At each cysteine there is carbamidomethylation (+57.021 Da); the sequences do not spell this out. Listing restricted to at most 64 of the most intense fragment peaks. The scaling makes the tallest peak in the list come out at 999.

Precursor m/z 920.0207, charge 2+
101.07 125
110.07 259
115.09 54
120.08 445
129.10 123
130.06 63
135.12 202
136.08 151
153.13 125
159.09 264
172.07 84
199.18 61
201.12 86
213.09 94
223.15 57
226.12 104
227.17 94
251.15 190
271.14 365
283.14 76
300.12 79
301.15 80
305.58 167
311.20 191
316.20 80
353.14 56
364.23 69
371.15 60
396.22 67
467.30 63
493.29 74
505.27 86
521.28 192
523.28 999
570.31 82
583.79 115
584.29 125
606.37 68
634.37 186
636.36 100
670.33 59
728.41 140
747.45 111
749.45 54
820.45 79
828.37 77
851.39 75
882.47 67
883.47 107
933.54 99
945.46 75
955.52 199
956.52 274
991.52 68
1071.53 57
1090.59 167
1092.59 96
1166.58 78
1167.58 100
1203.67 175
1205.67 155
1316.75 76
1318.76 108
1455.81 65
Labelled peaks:
153.13: y_1+ +K[Label:13C(6)]
311.20: y_3+ +SA
523.28: y_5+ +PD
636.36: y_6+ +I
749.45: y_7+ +L
1092.59: y_10+ +DEV
1205.67: y_11+ +I
1318.76: y_12+ +L
1455.81: y_13+ +H
728.41: y_13++
172.07: b_2+ +NG
271.14: b_3+ +V
521.28: b_5+ +IH
634.37: b_6+ +L
747.45: b_7+ +I
991.52: b_9+ +DE
1090.59: b_10+ +V
1203.67: b_11+ +L
1316.75: b_12+ +I
135.12: y_1-H2O+
505.27: y_5-H2O+
493.29: a_5+
606.37: a_6+
199.18: int LI-CO
213.09: int PD
223.15: int IH-CO
227.17: int LI
251.15: int IH
300.12: int PDS
364.23: int IHL
371.15: int PDSA
110.07: immonium H
Best match: NGVIHLIDEVLIPDSAK[Label:13C(6)] [99%]
Calculated mass: 1838.0245 Da
Precursor error: +1.3 ppm
Intensity explained: 57%
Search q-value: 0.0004
Protein: Periostin (Postn, Q62009)
Protein positions: 357-373
Species: Mus musculus
Precursor neutral mass: 1838.027 Da
Residues the ladder does not order: N1-G2, D8-E9, P13-D14, S15-A16

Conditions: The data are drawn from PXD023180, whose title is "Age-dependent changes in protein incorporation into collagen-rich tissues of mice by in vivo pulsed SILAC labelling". Sample origin: Mus musculus. Sample details: treatment: pulsed SILAC heavy lysine diet. Peptides were generated by digestion with trypsin. Frag. method: HCD.